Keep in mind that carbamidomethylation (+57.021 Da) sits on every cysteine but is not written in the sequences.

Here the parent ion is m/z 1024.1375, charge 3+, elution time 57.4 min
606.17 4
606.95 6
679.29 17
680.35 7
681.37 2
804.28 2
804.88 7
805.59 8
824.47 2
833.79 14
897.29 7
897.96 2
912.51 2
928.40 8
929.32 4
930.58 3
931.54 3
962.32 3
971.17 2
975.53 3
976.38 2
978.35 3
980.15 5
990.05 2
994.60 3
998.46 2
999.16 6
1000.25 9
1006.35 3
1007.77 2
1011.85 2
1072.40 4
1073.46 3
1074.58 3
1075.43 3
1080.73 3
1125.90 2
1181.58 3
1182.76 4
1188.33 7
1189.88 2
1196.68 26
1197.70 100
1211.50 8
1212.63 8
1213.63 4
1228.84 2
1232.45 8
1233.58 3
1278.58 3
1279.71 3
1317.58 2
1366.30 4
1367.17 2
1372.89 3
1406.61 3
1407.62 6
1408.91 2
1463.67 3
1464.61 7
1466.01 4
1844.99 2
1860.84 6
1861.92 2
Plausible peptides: {"GLP[Oxidation]GPP[Oxidation]GAPGP[Oxidation]QGFQGPP[Oxidation]GEPGEP[Oxidation]GGSGPMGPR": "20%", "GLP[Oxidation]GPP[Oxidation]GAP[Oxidation]GPQGFQGP[Oxidation]PGEPGEP[Oxidation]GGSGPMGPR": "15%"}
Neutral mass: 3069.391 Da
Explained peaks (best match): b8 = 679.29; b8+i = 680.35; y17^2 = 804.28; b20^2 = 930.58; y25^2 = 1196.68; y13 = 1211.50; y13+i = 1212.63; b14 = 1278.58; b14+i = 1279.71; b15 = 1406.61; b16 = 1463.67

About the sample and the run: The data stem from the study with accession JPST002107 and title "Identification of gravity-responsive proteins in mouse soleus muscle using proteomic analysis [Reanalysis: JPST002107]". Organism: Mus musculus. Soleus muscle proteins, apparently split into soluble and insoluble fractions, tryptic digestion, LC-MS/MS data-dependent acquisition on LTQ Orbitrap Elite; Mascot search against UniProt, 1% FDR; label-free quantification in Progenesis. Proteins were subjected to digestion with trypsin. Acquisition instrument: LTQ Orbitrap Elite. The fragment scans are low resolution (about ±0.5 m/z).